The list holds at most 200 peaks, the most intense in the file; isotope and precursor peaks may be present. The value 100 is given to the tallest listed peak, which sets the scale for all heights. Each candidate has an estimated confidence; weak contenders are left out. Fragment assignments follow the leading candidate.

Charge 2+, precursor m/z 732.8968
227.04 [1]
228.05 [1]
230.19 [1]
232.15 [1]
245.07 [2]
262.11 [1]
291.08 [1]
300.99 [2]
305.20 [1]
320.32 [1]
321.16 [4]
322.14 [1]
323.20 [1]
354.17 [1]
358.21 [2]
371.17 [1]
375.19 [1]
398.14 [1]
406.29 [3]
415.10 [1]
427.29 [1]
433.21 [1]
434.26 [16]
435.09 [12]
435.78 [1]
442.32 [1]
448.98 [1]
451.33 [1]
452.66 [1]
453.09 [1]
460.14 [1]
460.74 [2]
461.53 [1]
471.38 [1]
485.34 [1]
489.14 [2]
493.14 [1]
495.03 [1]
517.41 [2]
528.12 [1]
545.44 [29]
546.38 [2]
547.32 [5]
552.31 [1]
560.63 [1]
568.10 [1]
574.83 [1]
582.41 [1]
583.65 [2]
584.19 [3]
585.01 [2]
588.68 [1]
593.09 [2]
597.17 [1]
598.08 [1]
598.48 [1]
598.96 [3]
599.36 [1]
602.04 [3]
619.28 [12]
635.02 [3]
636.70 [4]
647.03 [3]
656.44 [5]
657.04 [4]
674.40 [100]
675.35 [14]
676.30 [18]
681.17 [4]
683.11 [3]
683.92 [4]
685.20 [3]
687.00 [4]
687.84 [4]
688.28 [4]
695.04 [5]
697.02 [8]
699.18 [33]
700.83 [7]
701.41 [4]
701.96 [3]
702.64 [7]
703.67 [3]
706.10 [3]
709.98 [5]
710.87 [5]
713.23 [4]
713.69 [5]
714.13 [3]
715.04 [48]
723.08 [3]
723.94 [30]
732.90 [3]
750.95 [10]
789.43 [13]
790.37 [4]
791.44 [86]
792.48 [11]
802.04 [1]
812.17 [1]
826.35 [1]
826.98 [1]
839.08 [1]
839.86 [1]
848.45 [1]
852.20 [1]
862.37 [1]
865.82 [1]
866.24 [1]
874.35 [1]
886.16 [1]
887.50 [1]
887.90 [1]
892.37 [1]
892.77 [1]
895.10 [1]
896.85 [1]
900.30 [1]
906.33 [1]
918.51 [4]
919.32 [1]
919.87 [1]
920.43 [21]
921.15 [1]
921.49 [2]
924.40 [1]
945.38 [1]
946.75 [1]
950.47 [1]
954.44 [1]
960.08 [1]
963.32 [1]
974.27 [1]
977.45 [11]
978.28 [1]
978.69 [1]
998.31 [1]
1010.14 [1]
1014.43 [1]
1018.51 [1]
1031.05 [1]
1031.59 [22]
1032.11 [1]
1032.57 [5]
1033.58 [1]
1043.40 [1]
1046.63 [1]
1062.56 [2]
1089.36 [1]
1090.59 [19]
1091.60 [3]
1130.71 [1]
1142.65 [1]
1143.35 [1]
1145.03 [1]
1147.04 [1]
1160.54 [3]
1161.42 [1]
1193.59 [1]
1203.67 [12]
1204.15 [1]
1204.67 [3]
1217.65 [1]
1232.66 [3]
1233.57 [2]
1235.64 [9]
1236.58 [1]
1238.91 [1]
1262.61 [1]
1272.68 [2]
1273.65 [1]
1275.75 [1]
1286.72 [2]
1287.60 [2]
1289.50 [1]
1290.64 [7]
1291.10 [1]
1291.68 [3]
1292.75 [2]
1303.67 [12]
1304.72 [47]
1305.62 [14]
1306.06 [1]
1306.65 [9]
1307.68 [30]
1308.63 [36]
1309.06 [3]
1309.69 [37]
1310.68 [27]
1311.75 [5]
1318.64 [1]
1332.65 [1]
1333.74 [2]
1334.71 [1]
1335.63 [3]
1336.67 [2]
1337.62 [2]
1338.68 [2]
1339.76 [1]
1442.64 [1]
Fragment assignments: 545.44 y5, 674.40 y6, 789.43 y7, 918.51 y8, 1031.59 y9, 434.26 b1, 547.32 b2, 676.30 b3, 791.44 b4, 920.43 b5, 977.45 b6, 1090.59 b7, 1203.67 b8, 1290.64 b9, 656.44 y6-H2O, 406.29 a1, 723.94 p-H2O++, 546.38 y5 iso1, 675.35 y6 iso1, 790.37 y7 iso1, 792.48 b4 iso1, 919.32 y8 iso1, 978.28 b6 iso1, 1091.60 b7 iso1
Leading candidate: (tmtpro)-ELEDEGLISR (confidence 99%)
Mass error: -0.1 ppm
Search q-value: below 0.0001
From protein: Putative GntR-family transcriptional regulator (KY5_1582, A0A291Q4A7)
Protein positions: 63-72
Species: Streptomyces formicae
Observed mass: 1463.779 Da
Residues the ladder does not order: none

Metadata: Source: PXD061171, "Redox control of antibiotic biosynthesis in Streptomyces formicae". The sample originates from Streptomyces formicae. Conditions of this sample: material: whole-cell biomass; medium: SFM agar; time: 5 days growth. Proteins were proteolysed with trypsin. Instrument used: Orbitrap Eclipse. Fragmentation used: CID. Fragment m/z values are accurate only to about 0.5.